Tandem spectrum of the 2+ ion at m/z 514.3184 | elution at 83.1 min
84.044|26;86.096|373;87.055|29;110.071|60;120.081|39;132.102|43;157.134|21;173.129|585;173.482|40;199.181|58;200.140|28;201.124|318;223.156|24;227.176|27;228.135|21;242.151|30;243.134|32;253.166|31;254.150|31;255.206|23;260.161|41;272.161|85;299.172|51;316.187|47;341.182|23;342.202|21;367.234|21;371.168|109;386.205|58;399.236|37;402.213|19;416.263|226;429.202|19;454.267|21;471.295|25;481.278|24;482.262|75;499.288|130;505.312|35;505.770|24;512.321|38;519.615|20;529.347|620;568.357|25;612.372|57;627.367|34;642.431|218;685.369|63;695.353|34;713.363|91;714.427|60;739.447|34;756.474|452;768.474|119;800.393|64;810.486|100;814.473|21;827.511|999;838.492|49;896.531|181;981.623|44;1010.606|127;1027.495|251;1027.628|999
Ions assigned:
y1 132.102
y2 260.161
y3 416.263
y4 529.347
y5 642.431
y6 756.474
y7 827.511
b2 201.124
b3 272.161
b4 386.205
b5 499.288
b6 612.372
b7 768.474
b8 896.531
y2-18 242.151
y2-17 243.134
y3-17 399.236
y4-17 512.321
y6-17 739.447
y7-17 810.486
b3-18 254.150
b5-18 481.278
b5-17 482.262
a2 173.129
a5 471.295
p-18(2+) 505.312
p 1027.628
int II-28 199.181
int NI-28 200.140
int II 227.176
int NI 228.135
int LAN 299.172
immonium Q-17 84.044
immonium L/I 86.096
immonium N 87.055
Best candidate: SLANIIRQL
Confidence: 99%
Mods: none | Intensity explained: 81% | Bond coverage: 7 of 8 | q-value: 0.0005 | Organism: Homo sapiens

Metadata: This sample is of Homo sapiens origin. Experimental condition: run type: fraction series; strain: SK-N-MC expressing HLA-A*02:01; material: cells; health: Ewing sarcoma; treatment: untreated; extract: HLA class I peptides (bb7.2 immunoprecipitation); fraction: 9. The samples were not digested with a protease. The peptides were measured on Orbitrap Fusion.